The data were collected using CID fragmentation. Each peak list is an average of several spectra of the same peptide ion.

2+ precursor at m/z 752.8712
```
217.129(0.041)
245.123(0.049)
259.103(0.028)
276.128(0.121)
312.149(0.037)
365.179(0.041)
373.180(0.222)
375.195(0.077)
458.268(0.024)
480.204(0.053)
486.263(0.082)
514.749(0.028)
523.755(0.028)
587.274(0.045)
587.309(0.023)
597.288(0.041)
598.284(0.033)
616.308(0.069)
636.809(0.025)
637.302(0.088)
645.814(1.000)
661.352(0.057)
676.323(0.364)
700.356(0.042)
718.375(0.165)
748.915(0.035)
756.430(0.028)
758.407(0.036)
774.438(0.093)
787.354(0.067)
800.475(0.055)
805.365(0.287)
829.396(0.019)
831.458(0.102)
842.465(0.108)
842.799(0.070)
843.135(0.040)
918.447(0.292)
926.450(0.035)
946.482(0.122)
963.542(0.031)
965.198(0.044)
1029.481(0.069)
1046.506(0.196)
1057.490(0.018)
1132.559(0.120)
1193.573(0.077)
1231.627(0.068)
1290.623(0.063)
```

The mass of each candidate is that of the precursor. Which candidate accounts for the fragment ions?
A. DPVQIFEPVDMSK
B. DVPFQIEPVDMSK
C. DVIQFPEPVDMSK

B = DVPFQIEPVDMSK. How many b and y ions match? 10 for A, 16 for B and 9 for C.

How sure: 99%
Labelled peaks:
- 645.814: y11^2
- 676.323: y6
- 918.447: y8
- 805.365: y7
- 373.180: int PFQ
- 1046.506: y9
- 276.128: int FQ
- 637.302: y11-17^2
- 486.263: int PFQI
- 1193.573: y10
- 1029.481: y9-17
- 787.354: y7-18
- 1290.623: y11
- 480.204: y4
- 245.123: int PF
- 587.274: b5
- 700.356: b6
- 217.129: int PF-28
- 365.179: y3
- 597.288: y10^2
- 312.149: b3
- 926.450: b8
- 523.755: y9^2
- 514.749: y9-18^2
- 636.809: y11-18^2
- 829.396: b7